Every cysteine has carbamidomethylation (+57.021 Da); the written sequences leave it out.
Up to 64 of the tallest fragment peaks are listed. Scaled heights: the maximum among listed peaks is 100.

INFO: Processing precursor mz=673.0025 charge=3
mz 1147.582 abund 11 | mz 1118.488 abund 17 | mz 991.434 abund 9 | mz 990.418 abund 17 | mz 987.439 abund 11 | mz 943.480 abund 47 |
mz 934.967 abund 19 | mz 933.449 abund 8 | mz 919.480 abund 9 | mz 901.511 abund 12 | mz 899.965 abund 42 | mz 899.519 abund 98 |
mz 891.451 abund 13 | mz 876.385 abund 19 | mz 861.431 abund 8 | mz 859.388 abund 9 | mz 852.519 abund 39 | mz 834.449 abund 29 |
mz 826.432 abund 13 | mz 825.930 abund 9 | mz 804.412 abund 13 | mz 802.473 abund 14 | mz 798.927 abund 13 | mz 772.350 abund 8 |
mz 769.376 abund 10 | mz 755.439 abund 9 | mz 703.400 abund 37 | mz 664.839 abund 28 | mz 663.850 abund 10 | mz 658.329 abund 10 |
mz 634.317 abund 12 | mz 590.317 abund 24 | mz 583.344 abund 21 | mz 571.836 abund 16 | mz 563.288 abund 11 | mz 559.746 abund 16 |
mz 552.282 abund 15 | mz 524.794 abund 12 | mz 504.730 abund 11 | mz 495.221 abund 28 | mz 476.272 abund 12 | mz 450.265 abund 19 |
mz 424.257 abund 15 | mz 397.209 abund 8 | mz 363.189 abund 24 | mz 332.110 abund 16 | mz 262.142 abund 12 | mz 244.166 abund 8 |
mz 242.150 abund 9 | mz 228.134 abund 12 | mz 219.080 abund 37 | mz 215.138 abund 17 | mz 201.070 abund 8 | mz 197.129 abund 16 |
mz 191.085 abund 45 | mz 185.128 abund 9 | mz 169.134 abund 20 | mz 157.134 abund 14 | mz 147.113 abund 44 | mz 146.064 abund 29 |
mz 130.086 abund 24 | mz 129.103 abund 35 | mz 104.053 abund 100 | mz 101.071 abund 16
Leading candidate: MSMANRGQNQPVLNITN[+0.9840]K, very strong, 99%
Mods: deamidation on N17; Monoisotopic mass: 2015.9881 Da; Mass error: -1.2 ppm; Intensity explained: 70%; Organism: Homo sapiens; Measured neutral mass: 2015.986 Da; Residues whose order the peaks leave open: N5-R6, G7-Q8
Marked peaks: 101.071 Imm-Q, 104.053 Imm-M, 129.103 y1-H2O, 130.086 y1-NH3, 147.113 y1, 169.134 int. PV-CO, 191.085 a2, 197.129 int. PV, 201.070 b2-H2O, 215.138 int. IT, 219.080 b2, 228.134 int. LN, 262.142 y2, 332.110 b3-H2O, 363.189 y3, 424.257 int. PVLN, 450.265 y8^2, 476.272 y4, 559.746 b10^2, 590.317 y5, 663.850 y12^2, 703.400 y6, 798.927 y14^2, 802.473 y7, 825.930 y15-NH3^2, 826.432 y15-NH3^2 13C, 834.449 y15^2, 876.385 b8, 891.451 y16-NH3^2, 899.519 y8, 899.965 y16^2, 934.967 y17-NH3^2, 943.480 y17^2, 990.418 b9, 1118.488 b10

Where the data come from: The sample was taken from Homo sapiens. Recorded for this sample: method: Q Exactive, LC-MS/MS. Cleavage enzyme: trypsin. Fragmentation was carried out by HCD.